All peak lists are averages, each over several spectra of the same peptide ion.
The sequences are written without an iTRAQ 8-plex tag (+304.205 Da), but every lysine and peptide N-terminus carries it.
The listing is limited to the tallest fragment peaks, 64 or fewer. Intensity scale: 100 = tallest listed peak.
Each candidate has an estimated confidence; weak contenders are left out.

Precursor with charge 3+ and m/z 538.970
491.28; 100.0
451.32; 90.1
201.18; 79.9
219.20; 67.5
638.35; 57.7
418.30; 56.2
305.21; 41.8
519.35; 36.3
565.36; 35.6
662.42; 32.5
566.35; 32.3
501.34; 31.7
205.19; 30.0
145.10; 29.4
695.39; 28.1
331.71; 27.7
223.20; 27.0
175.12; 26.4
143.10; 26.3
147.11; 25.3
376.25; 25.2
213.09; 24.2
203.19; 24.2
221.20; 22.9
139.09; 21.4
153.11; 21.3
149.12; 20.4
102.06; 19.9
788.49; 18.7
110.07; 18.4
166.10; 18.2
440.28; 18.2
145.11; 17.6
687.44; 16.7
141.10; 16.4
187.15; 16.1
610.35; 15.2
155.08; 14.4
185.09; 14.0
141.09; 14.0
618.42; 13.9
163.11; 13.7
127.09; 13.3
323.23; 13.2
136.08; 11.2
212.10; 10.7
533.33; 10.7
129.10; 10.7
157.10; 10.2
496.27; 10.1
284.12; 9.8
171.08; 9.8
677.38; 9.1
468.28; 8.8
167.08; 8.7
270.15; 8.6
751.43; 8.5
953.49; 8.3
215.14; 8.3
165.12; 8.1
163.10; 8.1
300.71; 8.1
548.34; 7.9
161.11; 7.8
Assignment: ADFLSDPNK
Reliability: very strong
Modifications: only the fixed ones
Formula: C58[13C]14H115N17[15N]2O22
Calculated mass: 1613.8874 Da
Share of listed intensity explained: 30%
Backbone bonds with an ion: 7 of 8
Residues whose order the peaks leave open: S5-D6
Ion assignments: 491.28 = b2 | 451.32 = y1 | 638.35 = b3 | 305.21 = whole tag | 565.36 = y2 | 662.42 = y3 | 331.71 = y3^2 | 376.25 = b1 | 610.35 = a3 | 751.43 = b4 | 953.49 = b6 | 548.34 = y2-NH3

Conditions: Sample species: Escherichia coli. Fragmented using HCD.